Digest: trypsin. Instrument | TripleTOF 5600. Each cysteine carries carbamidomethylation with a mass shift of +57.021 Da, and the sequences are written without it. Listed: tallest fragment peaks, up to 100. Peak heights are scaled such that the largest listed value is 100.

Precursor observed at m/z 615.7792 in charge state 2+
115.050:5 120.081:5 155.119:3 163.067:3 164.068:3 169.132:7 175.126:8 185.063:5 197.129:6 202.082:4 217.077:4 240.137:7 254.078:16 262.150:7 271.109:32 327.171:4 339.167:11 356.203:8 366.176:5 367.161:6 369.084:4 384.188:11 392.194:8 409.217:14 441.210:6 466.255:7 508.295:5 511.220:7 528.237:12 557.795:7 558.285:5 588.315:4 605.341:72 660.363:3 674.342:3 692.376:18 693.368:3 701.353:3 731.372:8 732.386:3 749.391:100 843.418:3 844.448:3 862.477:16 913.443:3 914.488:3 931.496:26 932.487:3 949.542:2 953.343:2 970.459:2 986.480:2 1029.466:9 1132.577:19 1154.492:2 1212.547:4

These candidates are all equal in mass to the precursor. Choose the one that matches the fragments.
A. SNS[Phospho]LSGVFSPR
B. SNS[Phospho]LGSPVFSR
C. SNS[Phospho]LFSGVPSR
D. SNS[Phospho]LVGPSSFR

SNS[Phospho]LGSPVFSR, listed as B. Per candidate, the matched b and y ions number 6 for A, 10 for B, 6 for C and 6 for D.

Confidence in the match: firm
Peak annotations:
120.08,immonium F
169.13,PV-CO internal
197.13,PV internal
202.08,b2
262.15,y2
369.08,b3
384.19,b4-H3PO4
392.19,y3-NH3
409.22,y3
441.21,b5-H3PO4
466.26,y9-H3PO4(2+)
508.30,y4
528.24,b6-H3PO4
588.32,y5-NH3
605.34,y5
692.38,y6
731.37,y7-H2O
749.39,y7
862.48,y8
931.50,y9-H3PO4
1029.47,y9